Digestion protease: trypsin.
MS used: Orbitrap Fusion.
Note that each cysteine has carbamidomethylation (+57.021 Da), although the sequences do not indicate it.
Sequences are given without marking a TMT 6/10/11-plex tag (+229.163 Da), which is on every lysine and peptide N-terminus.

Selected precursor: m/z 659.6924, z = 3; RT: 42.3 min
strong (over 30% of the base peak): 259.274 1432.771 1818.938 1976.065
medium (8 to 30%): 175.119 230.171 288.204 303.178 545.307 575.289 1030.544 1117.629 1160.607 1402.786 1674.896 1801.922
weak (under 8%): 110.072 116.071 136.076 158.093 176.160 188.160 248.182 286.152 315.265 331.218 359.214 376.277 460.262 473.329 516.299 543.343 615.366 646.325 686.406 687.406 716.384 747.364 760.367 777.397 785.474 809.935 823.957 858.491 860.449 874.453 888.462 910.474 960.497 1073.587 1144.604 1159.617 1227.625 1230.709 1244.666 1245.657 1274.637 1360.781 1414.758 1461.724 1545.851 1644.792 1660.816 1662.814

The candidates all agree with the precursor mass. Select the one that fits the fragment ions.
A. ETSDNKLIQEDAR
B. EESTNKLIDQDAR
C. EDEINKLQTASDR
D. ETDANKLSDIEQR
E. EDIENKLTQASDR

Best fit: D
The b and y ions that match come to 4 for A, 6 for B, 3 for C, 17 for D and 3 for E.

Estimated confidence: 99%
Labelled peaks:
mz,ion
158.093,y1-NH3
175.119,y1
230.171,intact tag
286.152,y2-NH3
303.178,y2
331.218,a1
359.214,b1
460.262,b2
543.343,int ANK
545.307,y4
575.289,b3
646.325,b4
747.364,y6
760.367,b5
809.935,y12 2+
860.449,y7
1117.629,b6
1230.709,b7
1402.786,y10
1414.758,b9-H2O
1432.771,b9
1545.851,b10
1674.896,b11
Likely co-fragmented peptide: TNAVAVEDLR, charge 2, m/z 658.87; its peaks: y2 288.204, b3 516.299, b4 615.366, b5 686.406, b6 785.474